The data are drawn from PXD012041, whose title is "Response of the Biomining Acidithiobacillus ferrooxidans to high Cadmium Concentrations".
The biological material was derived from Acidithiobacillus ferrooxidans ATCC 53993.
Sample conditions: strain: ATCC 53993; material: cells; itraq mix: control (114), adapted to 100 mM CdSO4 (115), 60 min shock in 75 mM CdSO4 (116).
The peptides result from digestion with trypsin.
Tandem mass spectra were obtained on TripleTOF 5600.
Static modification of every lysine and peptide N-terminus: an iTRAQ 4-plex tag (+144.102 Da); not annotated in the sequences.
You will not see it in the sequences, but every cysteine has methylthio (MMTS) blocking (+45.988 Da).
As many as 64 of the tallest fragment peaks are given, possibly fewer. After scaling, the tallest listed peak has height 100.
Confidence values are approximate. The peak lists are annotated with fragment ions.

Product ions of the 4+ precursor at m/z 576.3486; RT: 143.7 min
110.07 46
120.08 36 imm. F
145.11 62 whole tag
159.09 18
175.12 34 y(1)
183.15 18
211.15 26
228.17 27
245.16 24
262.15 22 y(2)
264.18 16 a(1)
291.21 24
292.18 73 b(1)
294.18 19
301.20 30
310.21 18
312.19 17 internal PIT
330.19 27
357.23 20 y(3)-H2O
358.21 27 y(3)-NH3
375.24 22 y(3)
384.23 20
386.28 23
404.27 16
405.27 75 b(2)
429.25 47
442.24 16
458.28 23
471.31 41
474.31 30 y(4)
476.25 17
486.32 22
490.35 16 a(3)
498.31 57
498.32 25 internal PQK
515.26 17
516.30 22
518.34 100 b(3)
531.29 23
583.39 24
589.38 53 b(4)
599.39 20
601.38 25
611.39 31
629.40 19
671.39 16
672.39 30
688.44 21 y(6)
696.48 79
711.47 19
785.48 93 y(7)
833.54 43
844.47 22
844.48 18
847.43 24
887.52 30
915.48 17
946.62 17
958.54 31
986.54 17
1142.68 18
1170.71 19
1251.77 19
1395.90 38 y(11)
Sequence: FLLATTDPQKLPITVLSR selected as M+1
Confidence in the match: highly likely
Other candidates: RAGSLTGGAALAWIHPLVVLR [less likely]
The fragments do not clearly separate these candidates.
Molecular formula: C101[13C]6H181N25[15N]2O28
Matched intensity: 40%
Bonds covered: 11 of 17
Neutral mass: 2301.365 Da (M+1 peak)
Order taken from the database: T5-D7, P8-L11, I13-T14